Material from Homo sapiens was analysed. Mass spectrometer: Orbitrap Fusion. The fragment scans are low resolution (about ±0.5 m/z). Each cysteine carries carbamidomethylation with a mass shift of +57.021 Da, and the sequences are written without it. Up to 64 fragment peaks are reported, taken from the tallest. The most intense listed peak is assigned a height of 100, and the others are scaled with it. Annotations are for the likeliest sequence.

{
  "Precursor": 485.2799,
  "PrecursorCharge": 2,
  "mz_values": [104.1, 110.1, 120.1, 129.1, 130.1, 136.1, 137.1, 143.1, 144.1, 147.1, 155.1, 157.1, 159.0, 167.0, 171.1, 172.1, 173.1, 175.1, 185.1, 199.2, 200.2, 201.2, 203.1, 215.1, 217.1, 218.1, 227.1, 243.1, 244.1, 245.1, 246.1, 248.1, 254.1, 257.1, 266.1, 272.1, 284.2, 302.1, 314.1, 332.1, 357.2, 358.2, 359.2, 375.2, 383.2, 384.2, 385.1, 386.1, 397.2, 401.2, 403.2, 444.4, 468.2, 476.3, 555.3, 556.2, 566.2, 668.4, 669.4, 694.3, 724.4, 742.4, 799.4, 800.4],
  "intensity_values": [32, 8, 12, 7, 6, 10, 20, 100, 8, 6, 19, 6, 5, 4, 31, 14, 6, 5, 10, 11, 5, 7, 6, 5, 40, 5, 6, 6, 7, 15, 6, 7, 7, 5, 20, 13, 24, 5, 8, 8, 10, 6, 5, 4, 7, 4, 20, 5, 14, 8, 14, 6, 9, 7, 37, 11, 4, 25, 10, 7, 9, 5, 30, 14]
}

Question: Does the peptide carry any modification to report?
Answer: Yes. To be listed: a heavy SILAC label on K9.

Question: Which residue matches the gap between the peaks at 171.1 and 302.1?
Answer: Measured gap 131.0 versus residue mass 131.0: a match to methionine (M).

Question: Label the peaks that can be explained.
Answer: 155.1: y1+ | 397.2: y3+ | 468.2: y4+ | 555.3: y5+ | 668.4: y6+ | 799.4: y7+ | 171.1: b2+ | 302.1: b3+ | 137.1: y1-H2O+ | 266.1: y2-H2O+ | 143.1: a2+ | 284.2: y2+ or b3-H2O+ | 476.3: p-H2O++ | 104.1: M immonium | 556.2: y5+ isotope | 669.4: y6+ isotope | 800.4: y7+ isotope

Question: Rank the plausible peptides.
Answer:
1. AVMISAIEK[+8.0142]: very high

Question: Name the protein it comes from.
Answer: Splicing factor 3B subunit 3 (SF3B3, Q15393), residues 129 to 137.

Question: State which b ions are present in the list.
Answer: b2 and b3.